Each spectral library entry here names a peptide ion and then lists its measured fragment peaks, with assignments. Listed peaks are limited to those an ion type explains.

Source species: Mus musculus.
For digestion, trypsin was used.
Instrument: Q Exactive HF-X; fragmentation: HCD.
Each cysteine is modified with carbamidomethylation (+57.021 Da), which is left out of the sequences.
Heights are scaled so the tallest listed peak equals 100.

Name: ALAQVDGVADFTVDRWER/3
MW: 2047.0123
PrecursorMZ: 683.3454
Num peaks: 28
101.072 9 immonium Q
102.055 9 immonium E
120.081 11 immonium F
157.134 82 a(2)
159.092 4 immonium W
173.129 14 internal TV-CO
175.119 21 y(1)
183.113 9 internal TV-H2O
185.129 74 b(2)
200.103 39 internal AQ
201.123 29 internal TV
256.166 16 b(3)
272.123 4 internal VDG
299.172 6 internal AQV
313.188 5 internal LAQ
384.224 10 b(4)
554.781 40 y(8)++
612.294 5 y(9)++
646.344 15 y(4)
647.812 20 y(10)++
697.346 5 y(11)++
725.858 72 y(12)++
783.371 94 y(13)++
832.907 100 y(14)++
887.928 7 y(15)-H2O++
888.426 25 y(15)-NH3++
896.935 30 y(15)++
932.454 67 y(16)++
Confidence: 99%

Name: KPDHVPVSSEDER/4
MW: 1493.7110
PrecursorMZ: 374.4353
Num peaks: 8
102.055 75 immonium E
110.072 66 immonium H
175.120 85 y(1)
304.162 100 y(2)
337.683 40 b(6)++
387.220 46 b(7)++
419.190 94 y(3)
577.310 66 b(5)
Confidence: 99%

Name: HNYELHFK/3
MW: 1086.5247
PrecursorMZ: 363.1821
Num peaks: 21
102.056 28 immonium E
110.072 100 immonium H
120.081 81 immonium F
129.103 57 y(1)-H2O
130.086 15 y(1)-NH3
136.076 38 immonium Y
147.113 28 y(1)
216.124 15 y(3)++
243.135 5 internal EL
251.150 9 internal LH
252.109 24 b(2)
257.140 10 internal HF-CO
272.666 10 y(4)++
285.134 11 internal HF
294.183 20 y(2)
397.164 12 b(3)-H2O
415.171 22 b(3)
431.239 17 y(3)
544.220 16 b(4)
657.302 9 b(5)
673.361 8 y(5)
Confidence: 99%

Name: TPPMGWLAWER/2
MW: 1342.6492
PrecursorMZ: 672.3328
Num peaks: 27
104.053 2 immonium M
159.091 2 immonium W
171.113 67 a(2)
175.119 10 y(1)
181.098 3 b(2)-H2O
199.108 31 b(2)
201.105 8 internal PM-CO
229.100 4 internal PM
278.150 4 b(3)-H2O
296.162 5 b(3)
304.160 2 y(2)
326.153 2 internal PPM
383.174 2 internal PPMG
427.200 1 b(4)
472.201 2 internal PMGW
484.222 2 b(5)
490.240 4 y(3)
561.280 9 y(4)
573.282 19 y(9)++
585.284 2 internal PMGWL
621.808 76 y(10)++
674.361 9 y(5)
860.445 7 y(6)
917.463 27 y(7)
1048.504 18 y(8)
1128.535 2 y(9)-NH3
1145.557 100 y(9)
Confidence: 99%